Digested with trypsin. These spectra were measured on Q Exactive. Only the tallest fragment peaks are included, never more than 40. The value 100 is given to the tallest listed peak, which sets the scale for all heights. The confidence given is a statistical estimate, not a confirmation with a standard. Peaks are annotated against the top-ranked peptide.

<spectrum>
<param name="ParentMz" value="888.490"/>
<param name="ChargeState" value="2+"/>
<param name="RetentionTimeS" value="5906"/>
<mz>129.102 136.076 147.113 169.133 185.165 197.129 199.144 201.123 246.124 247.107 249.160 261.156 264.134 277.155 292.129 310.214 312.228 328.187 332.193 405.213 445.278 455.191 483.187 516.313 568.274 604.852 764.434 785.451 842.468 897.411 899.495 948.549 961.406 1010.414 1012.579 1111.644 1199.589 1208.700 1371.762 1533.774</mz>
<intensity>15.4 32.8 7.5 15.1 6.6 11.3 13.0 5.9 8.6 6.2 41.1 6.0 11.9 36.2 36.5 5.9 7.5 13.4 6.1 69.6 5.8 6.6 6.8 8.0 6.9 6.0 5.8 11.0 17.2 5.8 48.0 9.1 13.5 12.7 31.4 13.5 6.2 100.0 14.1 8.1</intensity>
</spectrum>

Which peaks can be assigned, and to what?
y1-18 129.102
imm(Y) 136.076
y1 147.113
internal-PV-28 169.133
internal-PV 197.129
a2 249.160
y2 261.156
internal-YQ-28 264.134
b2 277.155
internal-YQ 292.129
internal-PVL 310.214
y3 332.193
b3 405.213
y4 445.278
internal-YQY 455.191
y5 516.313
b4 568.274
y13^2 604.852
y8 785.451
y9 842.468
y10 899.495
y11 1012.579
y12 1111.644
y13 1208.700
y14 1371.762

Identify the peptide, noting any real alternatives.
LYQYPVLGGPTAALANK - 0.99

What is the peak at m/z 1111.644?
The ion y12 gives the peak at m/z 1111.644; it corresponds to the last 12 residues (VLGGPTAALANK), charge 1+.

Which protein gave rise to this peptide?
Eukaryotic translation initiation factor 2A (eif2a, A0A8C4GH77), residues 199 to 215.